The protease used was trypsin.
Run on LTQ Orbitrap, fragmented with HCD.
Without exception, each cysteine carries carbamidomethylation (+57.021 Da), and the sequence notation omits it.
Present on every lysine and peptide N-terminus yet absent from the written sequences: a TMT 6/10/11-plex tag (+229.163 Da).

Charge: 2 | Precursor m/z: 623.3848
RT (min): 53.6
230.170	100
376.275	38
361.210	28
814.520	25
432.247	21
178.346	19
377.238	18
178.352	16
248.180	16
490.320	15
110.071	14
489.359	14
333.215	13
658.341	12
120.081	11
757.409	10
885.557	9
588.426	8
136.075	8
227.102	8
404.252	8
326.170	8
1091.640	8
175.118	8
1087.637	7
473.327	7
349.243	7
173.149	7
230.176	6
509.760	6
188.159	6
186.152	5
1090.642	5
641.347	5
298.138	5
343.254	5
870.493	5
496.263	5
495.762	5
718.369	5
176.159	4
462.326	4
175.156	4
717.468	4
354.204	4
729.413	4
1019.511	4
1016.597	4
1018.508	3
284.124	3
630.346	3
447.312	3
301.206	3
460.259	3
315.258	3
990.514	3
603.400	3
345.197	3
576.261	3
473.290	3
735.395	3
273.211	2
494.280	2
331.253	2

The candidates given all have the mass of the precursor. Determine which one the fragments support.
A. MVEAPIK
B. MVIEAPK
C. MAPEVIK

Answer: C
Counting the matched b and y ions gives 6 for A, 5 for B and 11 for C.

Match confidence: secure, 99%
Peak annotations:
y1: 376.28
y2: 489.36
y3: 588.43
y4: 717.47
y5: 814.52
y6: 885.56
b1: 361.21
b2: 432.25
b4: 658.34
b5: 757.41
b6: 870.49
a1: 333.22
a2: 404.25
a4: 630.35
a5: 729.41
APE internal: 298.14
PEV internal: 326.17
tag ion: 230.17